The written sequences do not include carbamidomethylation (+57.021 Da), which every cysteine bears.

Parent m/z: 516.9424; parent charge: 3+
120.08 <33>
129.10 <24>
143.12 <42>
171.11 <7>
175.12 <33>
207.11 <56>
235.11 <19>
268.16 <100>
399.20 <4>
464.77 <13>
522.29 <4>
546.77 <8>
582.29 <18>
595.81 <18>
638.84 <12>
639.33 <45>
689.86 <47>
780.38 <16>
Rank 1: GLTSFDQDRGLLAR
Estimated probability: 0.90
Mods: none
Monoisotopic mass: 1547.8056 Da
Intensity explained: 64%
Bonds covered: 6 of 13
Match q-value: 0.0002
Organism: Pseudomonas putida
Annotation: y1 at 175.12; y8²⁺ at 464.77; y9²⁺ at 522.29; y10²⁺ at 595.81; y11²⁺ at 639.33; y12²⁺ at 689.86; b2 at 171.11; a2 at 143.12; int. SF-CO at 207.11; int. SF at 235.11; imm F at 120.08

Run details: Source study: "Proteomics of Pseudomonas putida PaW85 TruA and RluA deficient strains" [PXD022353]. The biological source of the sample is Pseudomonas putida KT2440. Conditions of this sample: strain: PaW85 (KT2440 isogenic); material: whole cells; genotype: truA deletion; medium: M9 glucose + casamino acids; time: mid-log phase. The proteins had been digested by trypsin. For these measurements the instrument was LTQ Orbitrap XL.